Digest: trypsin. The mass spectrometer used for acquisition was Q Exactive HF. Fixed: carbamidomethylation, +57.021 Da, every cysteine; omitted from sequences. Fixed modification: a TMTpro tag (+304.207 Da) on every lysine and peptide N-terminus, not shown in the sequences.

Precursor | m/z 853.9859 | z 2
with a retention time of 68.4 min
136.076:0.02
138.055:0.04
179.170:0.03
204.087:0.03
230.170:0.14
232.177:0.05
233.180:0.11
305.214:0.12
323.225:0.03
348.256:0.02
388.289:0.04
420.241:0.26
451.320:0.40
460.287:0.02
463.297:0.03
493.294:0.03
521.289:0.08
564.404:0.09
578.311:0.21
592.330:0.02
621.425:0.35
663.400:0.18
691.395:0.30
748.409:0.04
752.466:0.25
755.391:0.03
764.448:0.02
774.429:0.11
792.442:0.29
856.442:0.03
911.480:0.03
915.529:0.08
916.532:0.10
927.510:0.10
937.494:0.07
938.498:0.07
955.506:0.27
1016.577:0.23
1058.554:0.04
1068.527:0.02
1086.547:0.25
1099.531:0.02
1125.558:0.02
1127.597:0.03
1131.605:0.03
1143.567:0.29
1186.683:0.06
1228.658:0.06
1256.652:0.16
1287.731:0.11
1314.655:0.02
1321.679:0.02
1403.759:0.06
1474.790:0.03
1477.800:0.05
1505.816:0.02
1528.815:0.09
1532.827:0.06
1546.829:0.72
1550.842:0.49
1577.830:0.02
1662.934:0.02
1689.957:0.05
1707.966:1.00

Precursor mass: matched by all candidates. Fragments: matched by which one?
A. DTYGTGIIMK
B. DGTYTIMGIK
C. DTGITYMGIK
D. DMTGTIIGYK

DTGITYMGIK, choice C. b and y ions matched in the spectrum: 6 for A, 11 for B, 17 for C and 4 for D.

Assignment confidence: very high, 99%
Identified fragments: 136.08: Y immonium, 305.21: cleaved tag, 420.24: b(1), 451.32: y(1), 493.29: a(2), 521.29: b(2), 564.40: y(2), 578.31: b(3), 621.43: y(3), 663.40: a(4), 691.40: b(4), 752.47: y(4), 764.45: a(5), 774.43: b(5)-H2O, 792.44: b(5), 915.53: y(5), 927.51: a(6), 937.49: b(6)-H2O, 938.50: b(6)-H2O 13C, 955.51: b(6), 1016.58: y(6), 1058.55: a(7), 1068.53: b(7)-H2O, 1086.55: b(7), 1125.56: b(8)-H2O, 1143.57: b(8), 1186.68: y(8), 1228.66: a(9), 1256.65: b(9), 1287.73: y(9)